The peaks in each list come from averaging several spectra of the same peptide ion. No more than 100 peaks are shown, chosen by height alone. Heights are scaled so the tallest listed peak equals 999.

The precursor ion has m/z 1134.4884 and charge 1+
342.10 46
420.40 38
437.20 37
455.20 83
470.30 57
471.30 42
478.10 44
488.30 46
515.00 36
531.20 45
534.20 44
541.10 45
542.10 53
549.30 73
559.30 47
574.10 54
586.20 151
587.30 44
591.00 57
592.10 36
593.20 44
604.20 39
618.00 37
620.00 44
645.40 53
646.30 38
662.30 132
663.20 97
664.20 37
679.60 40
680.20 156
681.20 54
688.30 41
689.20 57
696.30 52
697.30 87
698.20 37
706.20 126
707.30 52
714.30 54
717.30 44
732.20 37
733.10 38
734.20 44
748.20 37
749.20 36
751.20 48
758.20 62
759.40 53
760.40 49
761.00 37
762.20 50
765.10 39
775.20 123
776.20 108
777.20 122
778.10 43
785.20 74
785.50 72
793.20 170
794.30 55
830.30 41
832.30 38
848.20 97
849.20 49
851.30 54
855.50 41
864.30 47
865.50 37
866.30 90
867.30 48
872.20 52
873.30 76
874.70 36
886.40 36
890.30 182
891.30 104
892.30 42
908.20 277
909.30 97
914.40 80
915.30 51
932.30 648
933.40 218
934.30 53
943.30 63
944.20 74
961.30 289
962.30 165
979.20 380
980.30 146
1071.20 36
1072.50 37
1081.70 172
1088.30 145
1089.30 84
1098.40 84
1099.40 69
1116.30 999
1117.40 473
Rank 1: SDFAQMLDAH
Estimated confidence: firm
Not ruled out: none
Molecular formula: C48H71N13O17S
Calculated monoisotopic mass: 1133.4812 Da
Bond coverage: 6 of 9
Protein match: Peptidoglycan-associated lipoprotein (pal, P0A912)
Position in protein: 82-91
Species: Escherichia coli
Stretches of unproven order: S1-D2, F3-Q5
Ions assigned: 455.20 y4; 586.20 y5; 587.30 y5 isotope; 662.30 b6-H2O; 680.20 b6; 681.20 b6 isotope; 775.20 b7-H2O; 793.20 b7; 794.30 b7 isotope; 890.30 b8-H2O; 891.30 b8-H2O isotope; 908.20 b8; 909.30 b8 isotope; 914.40 y8-H2O; 915.30 y8-H2O isotope; 932.30 y8; 933.40 y8 isotope; 961.30 b9-H2O; 962.30 b9-H2O isotope; 979.20 b9; 980.30 b9 isotope; 1116.30 precursor-H2O

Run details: This sample is of Escherichia coli origin. Precursors were fragmented using CID. MS2 resolution: low (0.5 m/z tolerance).